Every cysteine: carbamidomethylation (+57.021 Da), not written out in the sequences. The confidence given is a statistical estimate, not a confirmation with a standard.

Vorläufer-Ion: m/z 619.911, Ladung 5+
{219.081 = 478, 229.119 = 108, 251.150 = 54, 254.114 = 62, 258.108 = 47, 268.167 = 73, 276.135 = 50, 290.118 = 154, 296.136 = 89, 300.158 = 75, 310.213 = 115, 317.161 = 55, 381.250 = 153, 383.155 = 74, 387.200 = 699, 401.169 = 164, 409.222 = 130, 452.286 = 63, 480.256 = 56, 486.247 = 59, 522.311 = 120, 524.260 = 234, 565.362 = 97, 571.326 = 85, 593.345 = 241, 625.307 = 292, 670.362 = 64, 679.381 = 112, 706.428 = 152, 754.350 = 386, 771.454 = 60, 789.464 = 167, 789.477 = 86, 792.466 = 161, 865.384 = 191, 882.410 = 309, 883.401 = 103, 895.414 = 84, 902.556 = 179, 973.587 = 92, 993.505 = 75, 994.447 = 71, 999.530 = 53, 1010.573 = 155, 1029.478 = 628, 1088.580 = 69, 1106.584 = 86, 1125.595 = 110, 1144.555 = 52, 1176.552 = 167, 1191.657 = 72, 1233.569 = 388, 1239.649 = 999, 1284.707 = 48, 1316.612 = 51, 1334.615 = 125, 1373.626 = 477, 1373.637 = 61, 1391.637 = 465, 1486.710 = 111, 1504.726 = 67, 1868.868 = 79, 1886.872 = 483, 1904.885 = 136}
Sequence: SMAPVLALASHIPSSEIGTGFFQETHPDR
Est. probability: 99%
Modifications: none
Theoretical neutral mass: 3094.5182 Da
Share of listed intensity explained: 64%
Order taken from the database: S1-M2, P4-A7, L8-I12, P13-E16, P27-R29
Annotated peaks:
387.200 y3
1029.478 y8
1886.872 y17-H2O
219.081 b2
1373.626 y12-H2O
1391.637 y12
1233.569 y10
754.350 y6
882.410 y7
625.307 y5
524.260 y4
865.384 y7-NH3
1176.552 y9
401.169 int PSSE
290.118 b3
381.250 int APVL
1904.885 y17
409.222 int LASH
1334.615 y11
310.213 int PVL
1486.710 y13-H2O
296.136 int ASH
895.414 y16-H2O++
300.158 int EIG
268.167 int APV
1191.657 b12
1504.726 y13
670.362 b7
251.150 int HI
1316.612 y11-H2O
276.135 int FQ
258.108 int QE

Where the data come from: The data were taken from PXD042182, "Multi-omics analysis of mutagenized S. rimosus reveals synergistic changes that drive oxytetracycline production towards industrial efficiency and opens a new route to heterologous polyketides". The sample originates from Streptomyces rimosus subsp. rimosus. Conditions of this sample: material: cells. Cleavage enzyme: trypsin. The experiment used Q Exactive HF as its mass spectrometer. Fragments with a clear isotope pattern were recalculated as singly charged ions.